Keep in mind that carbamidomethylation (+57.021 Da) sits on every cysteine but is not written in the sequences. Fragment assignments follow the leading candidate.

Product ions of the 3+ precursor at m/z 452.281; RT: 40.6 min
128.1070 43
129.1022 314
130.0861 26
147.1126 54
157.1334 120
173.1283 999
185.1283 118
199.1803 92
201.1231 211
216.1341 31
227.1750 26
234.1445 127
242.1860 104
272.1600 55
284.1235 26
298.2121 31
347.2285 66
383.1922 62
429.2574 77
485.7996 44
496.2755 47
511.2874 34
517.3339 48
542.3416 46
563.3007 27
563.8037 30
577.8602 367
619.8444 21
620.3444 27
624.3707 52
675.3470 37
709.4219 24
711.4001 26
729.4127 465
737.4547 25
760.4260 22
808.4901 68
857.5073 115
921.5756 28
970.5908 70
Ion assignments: y1 +K at 147.1126; y2 +S at 234.1445; y3 +I at 347.2285; y5 +AV at 517.3339; y7 +PD at 729.4127; y8 +K at 857.5073; y8^2 at 429.2574; y9 +I at 970.5908; y9^2 at 485.7996; y10^2 +I at 542.3416; y11^2 +A at 577.8602; b2 +SI at 201.1231; b3 +A at 272.1600; y1-H2O at 129.1022; y1-NH3 at 130.0861; y2-H2O at 216.1341; y7-H2O at 711.4001; a2 at 173.1283; int(IA-CO) at 157.1334; int(IA) at 185.1283; int(II-CO) at 199.1803; int(II) at 227.1750; int(IK) at 242.1860; int(PDA) at 284.1235; int(IAI) at 298.2121; int(PDAV) at 383.1922; int(PDAVI) at 496.2755
Plausible peptides:
1. SIAIIKPDAVISK, 0.99
PTMs: none | Molecular formula: C62H111N15O18 | Bond coverage: 9 of 12 | From protein: Thioredoxin domain-containing protein 3 (NME8, Q8N427) | Taxon: Homo sapiens

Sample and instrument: Sample species: Homo sapiens. Fragmentation type: HCD.